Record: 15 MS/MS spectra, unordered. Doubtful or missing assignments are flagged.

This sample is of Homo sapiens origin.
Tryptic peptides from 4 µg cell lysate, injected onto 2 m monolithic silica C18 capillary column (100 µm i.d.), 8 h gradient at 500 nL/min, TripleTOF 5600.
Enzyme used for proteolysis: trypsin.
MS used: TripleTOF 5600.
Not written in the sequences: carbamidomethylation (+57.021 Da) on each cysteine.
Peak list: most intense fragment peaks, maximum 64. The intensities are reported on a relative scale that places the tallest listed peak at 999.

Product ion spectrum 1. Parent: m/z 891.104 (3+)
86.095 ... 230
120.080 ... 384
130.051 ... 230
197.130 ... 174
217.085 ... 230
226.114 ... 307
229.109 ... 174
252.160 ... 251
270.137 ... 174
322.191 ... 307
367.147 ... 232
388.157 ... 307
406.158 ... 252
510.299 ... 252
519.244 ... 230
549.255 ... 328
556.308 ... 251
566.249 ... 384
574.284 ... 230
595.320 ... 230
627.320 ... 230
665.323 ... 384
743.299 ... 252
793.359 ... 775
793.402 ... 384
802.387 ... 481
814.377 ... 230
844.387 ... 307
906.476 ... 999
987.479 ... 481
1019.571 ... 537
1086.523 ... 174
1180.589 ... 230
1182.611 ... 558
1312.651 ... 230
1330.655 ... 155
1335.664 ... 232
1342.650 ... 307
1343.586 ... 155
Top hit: LTTLSGVQEESALCYLLQVDEFR
Confidence in the match: 90%
Elemental formula: C117H187N29O40S
Intensity explained: 37%
Bonds covered: 7 of 22
Species: Homo sapiens
Fragment annotation:
L/I immonium: 86.10
F immonium: 120.08
b2-H2O+: 197.13
y2+: 322.19
y4+: 566.25
y5+: 665.32
y7+: 906.48
y8+: 1019.57
y9+: 1182.61
b13-NH3+: 1312.65
y10+: 1342.65

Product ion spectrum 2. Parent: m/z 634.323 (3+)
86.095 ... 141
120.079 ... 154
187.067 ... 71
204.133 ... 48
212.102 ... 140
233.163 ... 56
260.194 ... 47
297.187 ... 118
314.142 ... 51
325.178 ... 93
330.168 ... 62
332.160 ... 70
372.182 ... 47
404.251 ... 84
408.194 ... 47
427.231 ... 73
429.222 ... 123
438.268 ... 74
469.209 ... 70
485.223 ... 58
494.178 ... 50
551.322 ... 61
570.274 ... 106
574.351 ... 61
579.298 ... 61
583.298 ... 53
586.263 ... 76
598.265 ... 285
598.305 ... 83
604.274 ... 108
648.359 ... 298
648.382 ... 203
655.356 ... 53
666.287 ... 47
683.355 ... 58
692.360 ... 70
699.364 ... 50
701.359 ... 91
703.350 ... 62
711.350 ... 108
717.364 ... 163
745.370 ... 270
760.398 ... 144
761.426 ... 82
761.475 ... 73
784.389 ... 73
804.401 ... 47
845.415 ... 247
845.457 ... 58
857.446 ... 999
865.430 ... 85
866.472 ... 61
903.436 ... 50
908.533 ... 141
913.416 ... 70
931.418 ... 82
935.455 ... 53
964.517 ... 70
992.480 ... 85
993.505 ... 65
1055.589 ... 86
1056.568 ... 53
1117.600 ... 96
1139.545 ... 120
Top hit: GEPGGILCFLPGWQEIK
Confidence in the match: 90%
Elemental formula: C88H133N21O24S
Intensity explained: 33%
Bonds covered: 6 of 16
Species: Homo sapiens
Fragment annotation:
L/I immonium: 86.10
F immonium: 120.08
b2+: 187.07
PGG internal: 212.10
y2+: 260.19
y6-NH3++: 372.18
y7++: 429.22
PGGIL internal: 438.27
y6+: 760.40
y7+: 857.45
a9+: 903.44
b9-H2O+: 913.42
b9+: 931.42
y9+: 1117.60

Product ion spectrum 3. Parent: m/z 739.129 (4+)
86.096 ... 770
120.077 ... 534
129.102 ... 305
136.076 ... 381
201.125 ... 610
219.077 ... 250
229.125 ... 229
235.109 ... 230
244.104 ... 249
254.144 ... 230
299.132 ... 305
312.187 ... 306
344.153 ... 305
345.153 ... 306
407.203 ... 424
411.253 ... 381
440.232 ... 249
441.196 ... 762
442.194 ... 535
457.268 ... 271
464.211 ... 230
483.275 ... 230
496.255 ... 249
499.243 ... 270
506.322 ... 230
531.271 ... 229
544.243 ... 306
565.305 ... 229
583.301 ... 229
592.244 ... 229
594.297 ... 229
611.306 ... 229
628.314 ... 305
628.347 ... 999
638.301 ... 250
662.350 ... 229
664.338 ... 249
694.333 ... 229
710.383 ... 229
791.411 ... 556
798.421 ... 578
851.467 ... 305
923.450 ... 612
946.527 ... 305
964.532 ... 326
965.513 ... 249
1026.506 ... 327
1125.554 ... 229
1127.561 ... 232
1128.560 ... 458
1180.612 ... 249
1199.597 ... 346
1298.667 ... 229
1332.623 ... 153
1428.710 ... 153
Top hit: TPIVPVEDLPYTLSMVATIDSQHGIEK
Confidence in the match: 90%
Elemental formula: C132H213N31O43S
Intensity explained: 31%
Bonds covered: 8 of 26
Species: Homo sapiens
Fragment annotation:
L/I immonium: 86.10
y1-H2O+: 129.10
Y immonium: 136.08
b3+: 312.19
b4+: 411.25
PVED internal: 441.20
y5-H2O+: 565.31
y7+: 798.42
b8+: 851.47
b9-H2O+: 946.53
b9+: 964.53
y9+: 1026.51
y10+: 1127.56
y11-H2O+: 1180.61
y13+: 1428.71

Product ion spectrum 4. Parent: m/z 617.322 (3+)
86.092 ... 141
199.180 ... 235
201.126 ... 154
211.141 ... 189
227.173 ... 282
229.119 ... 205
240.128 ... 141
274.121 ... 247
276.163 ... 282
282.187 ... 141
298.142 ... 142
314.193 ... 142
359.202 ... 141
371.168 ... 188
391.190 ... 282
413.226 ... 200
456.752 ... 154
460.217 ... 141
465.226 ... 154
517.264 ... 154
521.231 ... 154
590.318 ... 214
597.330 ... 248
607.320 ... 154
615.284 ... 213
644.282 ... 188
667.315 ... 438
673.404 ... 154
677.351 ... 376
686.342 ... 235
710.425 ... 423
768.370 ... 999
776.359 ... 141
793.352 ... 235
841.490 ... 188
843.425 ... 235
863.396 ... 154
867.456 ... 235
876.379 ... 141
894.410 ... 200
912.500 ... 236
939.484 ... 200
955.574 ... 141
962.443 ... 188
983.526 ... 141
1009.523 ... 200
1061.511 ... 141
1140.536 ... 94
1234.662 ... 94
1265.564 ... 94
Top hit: LILCPLMAAVTYIDEK
Confidence in the match: 90%
Elemental formula: C84H140N18O24S2
Intensity explained: 28%
Bonds covered: 6 of 15
Species: Homo sapiens
Fragment annotation:
a2+: 199.18
b2+: 227.17
MAA internal: 274.12
b6+: 710.43
y6+: 768.37
y7+: 867.46
b8+: 912.50
b9+: 983.53
y9+: 1009.52

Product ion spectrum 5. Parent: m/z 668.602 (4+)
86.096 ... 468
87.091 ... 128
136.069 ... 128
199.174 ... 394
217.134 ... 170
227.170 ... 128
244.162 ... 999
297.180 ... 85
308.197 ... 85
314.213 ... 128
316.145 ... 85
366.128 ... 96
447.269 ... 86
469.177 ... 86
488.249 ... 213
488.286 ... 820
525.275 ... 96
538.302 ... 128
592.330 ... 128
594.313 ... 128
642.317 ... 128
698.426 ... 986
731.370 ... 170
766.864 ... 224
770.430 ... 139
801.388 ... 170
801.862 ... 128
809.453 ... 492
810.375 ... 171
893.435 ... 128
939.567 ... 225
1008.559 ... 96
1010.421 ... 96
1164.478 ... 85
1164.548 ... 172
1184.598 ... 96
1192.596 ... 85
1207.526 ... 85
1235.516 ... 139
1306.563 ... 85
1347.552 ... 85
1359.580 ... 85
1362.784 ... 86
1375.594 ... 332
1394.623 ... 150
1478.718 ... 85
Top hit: LLSDYDDWRPSLASLLQPIPFPK
Confidence in the match: 90%
Elemental formula: C126H191N29O35
Intensity explained: 56%
Bonds covered: 8 of 22
Species: Homo sapiens
Fragment annotation:
L/I immonium: 86.10
y2+: 244.16
PIP internal: 308.20
b3+: 314.21
SDY internal: 366.13
y4+: 488.29
y6+: 698.43
b13++: 766.86
b14-H2O++: 801.39
b14-NH3++: 801.86
y7-NH3+: 809.45
b14++: 810.38
y8+: 939.57
b9+: 1164.55

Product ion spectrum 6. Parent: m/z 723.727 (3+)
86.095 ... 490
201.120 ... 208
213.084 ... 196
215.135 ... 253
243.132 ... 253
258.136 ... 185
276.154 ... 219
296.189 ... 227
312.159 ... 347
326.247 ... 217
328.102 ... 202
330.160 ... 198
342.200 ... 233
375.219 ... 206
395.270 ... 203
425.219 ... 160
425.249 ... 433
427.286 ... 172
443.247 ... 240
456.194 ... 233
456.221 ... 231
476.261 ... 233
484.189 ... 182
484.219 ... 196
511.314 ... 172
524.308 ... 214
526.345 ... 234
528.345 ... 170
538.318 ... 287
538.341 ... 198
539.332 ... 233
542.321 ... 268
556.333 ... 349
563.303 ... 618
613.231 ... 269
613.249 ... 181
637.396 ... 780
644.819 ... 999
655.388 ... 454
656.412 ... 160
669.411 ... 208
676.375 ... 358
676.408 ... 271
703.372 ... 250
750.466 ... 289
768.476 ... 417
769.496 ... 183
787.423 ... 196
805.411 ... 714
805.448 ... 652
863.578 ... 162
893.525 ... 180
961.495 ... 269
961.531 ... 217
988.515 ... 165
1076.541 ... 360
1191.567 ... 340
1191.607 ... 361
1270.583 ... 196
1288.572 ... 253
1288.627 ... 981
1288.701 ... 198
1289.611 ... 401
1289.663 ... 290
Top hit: ELSLLVLLPDDGVELSTVEK
Confidence in the match: 99%
Elemental formula: C97H165N21O34
Intensity explained: 55%
Bonds covered: 16 of 19
Species: Homo sapiens
Fragment annotation:
L/I immonium: 86.10
LS internal: 201.12
PD internal: 213.08
a2+: 215.14
b2+: 243.13
y2+: 276.15
b3-H2O+: 312.16
b3+: 330.16
VEL internal: 342.20
y3+: 375.22
LSLL internal: 427.29
b4+: 443.25
y4+: 476.26
b5-H2O+: 538.32
b5+: 556.33
y5+: 563.30
b6-H2O+: 637.40
y12++: 644.82
b6+: 655.39
y6+: 676.38
b7-H2O+: 750.47
b7+: 768.48
y7-H2O+: 787.42
y7+: 805.41
y9+: 961.53
y10+: 1076.54
y11+: 1191.57
y12+: 1288.63

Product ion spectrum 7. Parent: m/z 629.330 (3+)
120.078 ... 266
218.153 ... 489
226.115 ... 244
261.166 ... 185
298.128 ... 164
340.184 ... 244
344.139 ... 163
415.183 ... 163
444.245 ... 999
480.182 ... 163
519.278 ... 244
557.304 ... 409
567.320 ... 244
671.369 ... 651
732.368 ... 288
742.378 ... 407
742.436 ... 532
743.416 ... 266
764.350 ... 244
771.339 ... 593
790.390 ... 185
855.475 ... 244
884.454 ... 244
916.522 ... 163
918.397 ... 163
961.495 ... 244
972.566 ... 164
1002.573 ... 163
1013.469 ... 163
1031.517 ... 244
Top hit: DDIQALDIFLANLPEAK
Confidence in the match: 90%
Elemental formula: C85H136N20O28
Intensity explained: 43%
Bonds covered: 7 of 16
Species: Homo sapiens
Fragment annotation:
F immonium: 120.08
y2+: 218.15
LPE internal: 340.18
b3+: 344.14
y4+: 444.25
y6+: 671.37
b7+: 771.34
y9+: 1002.57
b9+: 1031.52

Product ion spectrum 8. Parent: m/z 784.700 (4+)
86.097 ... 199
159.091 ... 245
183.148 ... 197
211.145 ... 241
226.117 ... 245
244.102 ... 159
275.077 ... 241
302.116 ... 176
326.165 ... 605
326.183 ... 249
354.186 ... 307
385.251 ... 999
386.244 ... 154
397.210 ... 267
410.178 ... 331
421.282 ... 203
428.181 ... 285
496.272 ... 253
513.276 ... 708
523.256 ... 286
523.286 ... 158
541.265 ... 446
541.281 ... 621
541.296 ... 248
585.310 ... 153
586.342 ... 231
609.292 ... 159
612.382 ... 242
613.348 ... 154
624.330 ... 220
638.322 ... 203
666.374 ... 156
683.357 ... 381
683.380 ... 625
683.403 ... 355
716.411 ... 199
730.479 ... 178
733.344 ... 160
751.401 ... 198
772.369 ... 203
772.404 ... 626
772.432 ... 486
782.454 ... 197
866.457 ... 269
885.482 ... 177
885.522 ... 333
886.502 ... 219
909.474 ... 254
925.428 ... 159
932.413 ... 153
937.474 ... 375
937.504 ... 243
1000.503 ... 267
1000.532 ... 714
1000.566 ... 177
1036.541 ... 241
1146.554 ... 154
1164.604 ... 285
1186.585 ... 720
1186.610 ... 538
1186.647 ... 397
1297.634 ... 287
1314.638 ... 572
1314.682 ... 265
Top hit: FSSAPLIPLPTPPIIPVLPQQFVPPTNVR
Confidence in the match: 60%
Close rivals: anything else 40%
Fragment annotation:
L/I immonium: 86.10
b6-H2O+: 585.31
y5+: 586.34
y6+: 683.38
b7+: 716.41
y7+: 782.45

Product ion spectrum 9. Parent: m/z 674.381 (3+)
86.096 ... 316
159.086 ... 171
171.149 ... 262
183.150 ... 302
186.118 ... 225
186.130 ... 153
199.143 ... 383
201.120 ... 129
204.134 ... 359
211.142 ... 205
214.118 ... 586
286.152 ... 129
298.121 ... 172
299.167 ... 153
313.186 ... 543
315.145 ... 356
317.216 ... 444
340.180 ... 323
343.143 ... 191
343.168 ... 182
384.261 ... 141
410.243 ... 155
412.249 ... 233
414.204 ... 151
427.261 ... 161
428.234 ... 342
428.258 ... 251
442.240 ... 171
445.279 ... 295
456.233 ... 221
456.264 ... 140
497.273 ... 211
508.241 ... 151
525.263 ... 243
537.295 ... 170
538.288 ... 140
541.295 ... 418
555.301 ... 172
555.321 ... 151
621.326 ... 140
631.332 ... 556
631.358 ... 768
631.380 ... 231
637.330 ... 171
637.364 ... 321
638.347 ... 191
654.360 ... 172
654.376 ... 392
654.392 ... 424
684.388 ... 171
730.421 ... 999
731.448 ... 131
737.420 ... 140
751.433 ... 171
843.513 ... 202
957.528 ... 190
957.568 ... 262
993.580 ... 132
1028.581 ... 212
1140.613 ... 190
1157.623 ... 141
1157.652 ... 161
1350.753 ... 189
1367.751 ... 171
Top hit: VVNVELPIEANLVWQLGK
Confidence in the match: 99%
Elemental formula: C94H153N23O26
Intensity explained: 62%
Bonds covered: 15 of 17
Species: Homo sapiens
Fragment annotation:
L/I immonium: 86.10
a2+: 171.15
LP-CO internal: 183.15
b2+: 199.14
y2+: 204.13
LP internal: 211.14
VN internal: 214.12
VW internal: 286.15
b3+: 313.19
WQ internal: 315.15
y3+: 317.22
a4+: 384.26
b4+: 412.25
y4-H2O+: 427.26
y4-NH3+: 428.26
y4+: 445.28
PIEAN internal: 525.26
b5+: 541.30
y5+: 631.36
b6-NH3+: 637.36
PIEANL internal: 638.35
b6+: 654.38
y12++: 684.39
y6+: 730.42
b7+: 751.43
y7+: 843.51
y8+: 957.57
b9+: 993.58
y9+: 1028.58
y10-NH3+: 1140.61
y10+: 1157.62
y12-NH3+: 1350.75
y12+: 1367.75

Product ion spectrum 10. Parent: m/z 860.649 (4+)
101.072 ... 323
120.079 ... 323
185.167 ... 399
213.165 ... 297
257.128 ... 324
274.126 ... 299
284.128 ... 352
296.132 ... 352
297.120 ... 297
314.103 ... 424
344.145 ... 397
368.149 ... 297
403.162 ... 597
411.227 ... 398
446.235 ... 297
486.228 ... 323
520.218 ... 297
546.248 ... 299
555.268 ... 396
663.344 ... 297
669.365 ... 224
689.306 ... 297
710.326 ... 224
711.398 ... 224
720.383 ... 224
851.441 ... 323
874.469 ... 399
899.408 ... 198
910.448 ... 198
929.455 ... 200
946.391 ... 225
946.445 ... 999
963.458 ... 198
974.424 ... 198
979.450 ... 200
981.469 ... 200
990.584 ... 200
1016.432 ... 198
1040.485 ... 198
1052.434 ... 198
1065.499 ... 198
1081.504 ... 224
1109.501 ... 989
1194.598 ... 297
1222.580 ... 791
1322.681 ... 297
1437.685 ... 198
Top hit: AEERPTFDYLQSVLDDFYTATEGQYQQQP
Confidence in the match: 60%
Close rivals: anything else 40%
Fragment annotation:
Q immonium: 101.07
F immonium: 120.08
LDD internal: 344.15
b4+: 486.23
b9-H2O++: 546.25
b12-H2O++: 710.33
b9+: 1109.50
b10+: 1222.58
b12+: 1437.69

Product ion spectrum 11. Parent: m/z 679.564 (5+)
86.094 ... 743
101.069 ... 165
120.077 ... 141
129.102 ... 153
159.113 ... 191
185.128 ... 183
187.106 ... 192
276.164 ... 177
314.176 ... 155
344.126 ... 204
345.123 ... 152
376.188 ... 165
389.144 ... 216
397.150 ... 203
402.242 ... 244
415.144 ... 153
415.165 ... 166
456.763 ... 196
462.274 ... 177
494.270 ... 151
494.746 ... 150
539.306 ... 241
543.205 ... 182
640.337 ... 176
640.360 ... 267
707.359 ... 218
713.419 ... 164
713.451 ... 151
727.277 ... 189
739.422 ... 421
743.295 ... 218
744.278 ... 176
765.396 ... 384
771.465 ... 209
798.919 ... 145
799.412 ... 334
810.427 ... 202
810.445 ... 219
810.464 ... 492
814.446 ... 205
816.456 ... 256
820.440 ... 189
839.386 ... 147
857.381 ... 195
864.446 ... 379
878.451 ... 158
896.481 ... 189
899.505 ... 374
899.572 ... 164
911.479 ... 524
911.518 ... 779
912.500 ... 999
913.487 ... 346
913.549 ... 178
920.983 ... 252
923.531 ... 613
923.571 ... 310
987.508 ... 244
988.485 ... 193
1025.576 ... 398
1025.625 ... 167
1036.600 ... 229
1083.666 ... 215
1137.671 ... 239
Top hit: SVFKPIVQIAVIENSESLDCQLLAVTHAGVR
Confidence in the match: 90%
Elemental formula: C150H249N41O46S
Intensity explained: 31%
Bonds covered: 11 of 30
Species: Homo sapiens
Fragment annotation:
L/I immonium: 86.09
a2+: 159.11
b2+: 187.11
y4+: 402.24
b4+: 462.27
y5+: 539.31
y6+: 640.36
y7+: 739.42
b7+: 771.47
y8+: 810.46
y15++: 820.44
b17-H2O++: 912.50
y9+: 923.53
b10+: 1083.67

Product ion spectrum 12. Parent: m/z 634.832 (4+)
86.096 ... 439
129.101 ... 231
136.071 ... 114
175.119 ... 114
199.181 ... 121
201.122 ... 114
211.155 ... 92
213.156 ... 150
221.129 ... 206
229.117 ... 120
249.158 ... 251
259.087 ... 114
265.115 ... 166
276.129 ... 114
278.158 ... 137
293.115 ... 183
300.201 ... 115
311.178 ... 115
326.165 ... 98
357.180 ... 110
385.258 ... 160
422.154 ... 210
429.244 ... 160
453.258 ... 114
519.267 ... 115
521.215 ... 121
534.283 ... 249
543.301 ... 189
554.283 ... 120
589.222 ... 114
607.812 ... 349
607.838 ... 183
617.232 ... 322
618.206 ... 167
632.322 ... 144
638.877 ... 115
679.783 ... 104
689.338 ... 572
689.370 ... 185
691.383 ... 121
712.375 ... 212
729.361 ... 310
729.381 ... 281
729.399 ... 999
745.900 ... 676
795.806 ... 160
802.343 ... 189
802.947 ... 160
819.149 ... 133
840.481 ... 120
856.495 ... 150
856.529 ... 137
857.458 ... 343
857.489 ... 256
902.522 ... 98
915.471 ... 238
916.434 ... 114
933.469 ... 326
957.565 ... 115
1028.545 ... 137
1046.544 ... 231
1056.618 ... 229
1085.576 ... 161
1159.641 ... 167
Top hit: AGFIQDTSLILYEEVKPNLTER
Confidence in the match: 90%
Elemental formula: C114H182N28O37
Intensity explained: 33%
Bonds covered: 8 of 21
Species: Homo sapiens
Fragment annotation:
L/I immonium: 86.10
y1+: 175.12
YEE internal: 422.15
y7++: 429.24
y9++: 543.30
y10++: 607.81
y6-NH3+: 712.38
y6+: 729.38
y12++: 745.90
y7+: 857.49
b9-H2O+: 915.47
b9-NH3+: 916.43
b9+: 933.47
b10-H2O+: 1028.55
b10+: 1046.54
y9+: 1085.58
b11+: 1159.64

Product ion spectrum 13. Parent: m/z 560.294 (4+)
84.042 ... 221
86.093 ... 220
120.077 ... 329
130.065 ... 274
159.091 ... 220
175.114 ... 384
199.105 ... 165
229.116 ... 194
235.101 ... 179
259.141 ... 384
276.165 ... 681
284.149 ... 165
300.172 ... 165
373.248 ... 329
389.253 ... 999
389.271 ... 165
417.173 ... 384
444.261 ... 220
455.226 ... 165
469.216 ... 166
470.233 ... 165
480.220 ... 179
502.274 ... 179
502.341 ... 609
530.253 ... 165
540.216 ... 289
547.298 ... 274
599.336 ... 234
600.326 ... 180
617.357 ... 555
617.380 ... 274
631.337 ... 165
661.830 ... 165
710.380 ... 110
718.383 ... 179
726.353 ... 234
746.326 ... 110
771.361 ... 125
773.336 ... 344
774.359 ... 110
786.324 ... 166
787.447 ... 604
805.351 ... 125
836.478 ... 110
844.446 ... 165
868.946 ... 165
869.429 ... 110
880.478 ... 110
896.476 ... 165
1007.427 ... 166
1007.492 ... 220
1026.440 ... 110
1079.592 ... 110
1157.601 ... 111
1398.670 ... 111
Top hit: IPEELKPWLVDDWDLITR
Confidence in the match: 90%
Elemental formula: C105H160N24O30
Intensity explained: 32%
Bonds covered: 5 of 17
Species: Homo sapiens
Fragment annotation:
W immonium: 159.09
y2-NH3+: 259.14
y2+: 276.17
y3+: 389.25
y4+: 502.34
y5-NH3+: 600.33
y5+: 617.36
b12++: 718.38
PWLVDD internal: 726.35
b14++: 868.95

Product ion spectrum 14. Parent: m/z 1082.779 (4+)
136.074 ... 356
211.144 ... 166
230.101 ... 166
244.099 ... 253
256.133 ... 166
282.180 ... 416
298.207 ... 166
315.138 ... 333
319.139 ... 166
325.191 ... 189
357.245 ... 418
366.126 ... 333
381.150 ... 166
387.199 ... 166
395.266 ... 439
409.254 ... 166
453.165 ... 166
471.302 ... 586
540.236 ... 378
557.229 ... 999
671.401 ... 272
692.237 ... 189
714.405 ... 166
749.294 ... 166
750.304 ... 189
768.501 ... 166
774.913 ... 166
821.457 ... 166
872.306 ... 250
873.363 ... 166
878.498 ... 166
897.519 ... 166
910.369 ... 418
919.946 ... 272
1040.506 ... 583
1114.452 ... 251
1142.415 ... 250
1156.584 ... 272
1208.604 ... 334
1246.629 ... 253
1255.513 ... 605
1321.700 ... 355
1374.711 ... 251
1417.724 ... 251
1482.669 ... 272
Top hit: NEANQPLCLPALLIYTEASDYIPDDHQDYAEALINPIK
Confidence in the match: 60%
Close rivals: anything else 40%
Fragment annotation:
Y immonium: 136.07
LPA internal: 282.18
y3+: 357.25
SDY internal: 366.13
DHQ internal: 381.15
LPAL internal: 395.27
y4+: 471.30
b5+: 557.23
y7+: 768.50
b8-NH3+: 910.37
y16++: 919.95
y12+: 1374.71
b13-NH3+: 1417.72

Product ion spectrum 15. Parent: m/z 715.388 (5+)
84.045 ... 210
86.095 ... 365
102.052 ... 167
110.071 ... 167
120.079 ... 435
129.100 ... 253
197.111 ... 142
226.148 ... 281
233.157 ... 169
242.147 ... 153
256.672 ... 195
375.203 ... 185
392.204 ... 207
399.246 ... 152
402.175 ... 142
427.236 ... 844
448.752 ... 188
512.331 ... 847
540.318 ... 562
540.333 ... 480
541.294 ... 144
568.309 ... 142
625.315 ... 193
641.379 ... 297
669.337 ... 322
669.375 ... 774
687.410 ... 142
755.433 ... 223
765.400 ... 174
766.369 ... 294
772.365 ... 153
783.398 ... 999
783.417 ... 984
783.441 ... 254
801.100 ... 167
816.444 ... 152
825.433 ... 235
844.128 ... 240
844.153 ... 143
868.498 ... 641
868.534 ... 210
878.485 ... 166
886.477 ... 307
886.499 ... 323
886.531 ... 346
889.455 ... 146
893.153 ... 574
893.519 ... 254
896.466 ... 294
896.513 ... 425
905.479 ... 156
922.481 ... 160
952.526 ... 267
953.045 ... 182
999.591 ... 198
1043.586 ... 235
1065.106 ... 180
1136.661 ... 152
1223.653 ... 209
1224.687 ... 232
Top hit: VRGNLENLFLQCPKPTLQQISHIAQQLGLEK
Confidence in the match: 90%
Elemental formula: C158H262N46O46S
Intensity explained: 54%
Bonds covered: 13 of 30
Species: Homo sapiens
Fragment annotation:
E-H2O immonium: 84.05
L/I immonium: 86.10
H immonium: 110.07
b2-NH3++: 120.08
NLF internal: 375.20
b7++: 392.20
a4+: 399.25
b4+: 427.24
b8++: 448.75
a5+: 512.33
b5+: 540.32
PTLQQ internal: 568.31
b6+: 669.38
y6+: 687.41
b7-H2O+: 765.40
b7-NH3+: 766.37
b7+: 783.42
y22+++: 844.13
y8-H2O+: 868.50
b8-H2O+: 878.49
y8+: 886.50
y23+++: 893.15
y17++: 952.53
y9+: 999.59
y19++: 1065.11
y10+: 1136.66
y11+: 1223.65